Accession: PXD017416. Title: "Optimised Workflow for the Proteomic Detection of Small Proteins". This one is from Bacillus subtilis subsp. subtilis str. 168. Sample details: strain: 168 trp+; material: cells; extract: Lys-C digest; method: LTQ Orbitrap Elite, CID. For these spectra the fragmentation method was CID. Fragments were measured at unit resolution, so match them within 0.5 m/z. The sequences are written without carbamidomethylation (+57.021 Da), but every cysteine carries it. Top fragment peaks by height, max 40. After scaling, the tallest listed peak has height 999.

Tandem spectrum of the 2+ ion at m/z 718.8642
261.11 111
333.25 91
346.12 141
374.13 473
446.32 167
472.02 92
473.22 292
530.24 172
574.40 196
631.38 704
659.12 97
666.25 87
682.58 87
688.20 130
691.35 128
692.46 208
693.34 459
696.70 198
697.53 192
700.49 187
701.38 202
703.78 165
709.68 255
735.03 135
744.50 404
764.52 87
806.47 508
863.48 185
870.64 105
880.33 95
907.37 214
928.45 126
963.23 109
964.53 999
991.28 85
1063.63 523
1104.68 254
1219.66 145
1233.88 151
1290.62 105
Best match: [Carbamyl]-CGIVGYIGQLDAK
Reliability: fairly confident
Alternative assignments: none in contention
Mods: carbamylation on the N-terminus; Chemical formula: C62H101N17O20S; Precursor mass error: +0.6 ppm; Intensity explained: 67%; Source protein: Glutamine--fructose-6-phosphate aminotransferase [isomerizing] (glmS, P0CI73); Stretches of unproven order: none
Annotated peaks:
261.11 111 b2
333.25 91 y3
346.12 141 a3
374.13 473 b3
446.32 167 y4
472.02 92 ?
473.22 292 b4
530.24 172 b5
574.40 196 y5
631.38 704 y6
659.12 97 ?
666.25 87 ?
682.58 87 ?
688.20 130 ?
691.35 128 ?
692.46 208 ?
693.34 459 b6
696.70 198 ?
697.53 192 ?
700.49 187 ?
701.38 202 ?
703.78 165 ?
709.68 255 ?
735.03 135 ?
744.50 404 y7
764.52 87 ?
806.47 508 b7
863.48 185 b8
870.64 105 ?
880.33 95 ?
907.37 214 ?
928.45 126 ?
963.23 109 ?
964.53 999 y9
991.28 85 ?
1063.63 523 y10
1104.68 254 b10
1219.66 145 b11
1233.88 151 y12
1290.62 105 b12